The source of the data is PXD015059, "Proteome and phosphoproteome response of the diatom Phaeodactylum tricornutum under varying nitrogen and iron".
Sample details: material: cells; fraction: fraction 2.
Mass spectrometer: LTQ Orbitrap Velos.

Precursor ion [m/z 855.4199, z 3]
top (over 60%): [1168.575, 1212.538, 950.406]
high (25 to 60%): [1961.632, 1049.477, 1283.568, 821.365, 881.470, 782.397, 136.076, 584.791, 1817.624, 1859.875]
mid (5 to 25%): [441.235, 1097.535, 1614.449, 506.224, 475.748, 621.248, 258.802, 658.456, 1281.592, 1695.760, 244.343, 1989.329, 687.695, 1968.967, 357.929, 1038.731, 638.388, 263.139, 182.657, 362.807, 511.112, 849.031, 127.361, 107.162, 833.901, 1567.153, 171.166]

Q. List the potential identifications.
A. (+304.21)-NFTDVSEAIAYVESLDESDR, 0.99

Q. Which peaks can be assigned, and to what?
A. imm. Y 136.076, internal YV 263.139, y4 506.224, y5 621.248, b4 782.397, y7 821.365, b5 881.470, y8 950.406, y9 1049.477, b7 1097.535, b8 1168.575, y10 1212.538, y11 1283.568

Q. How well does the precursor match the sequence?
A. We calculate m/z 855.4150, so the error is +5.7 ppm.

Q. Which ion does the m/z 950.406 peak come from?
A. The signal at m/z 950.406 corresponds to y8, namely the last 8 residues (ESLDESDR), charge 1+.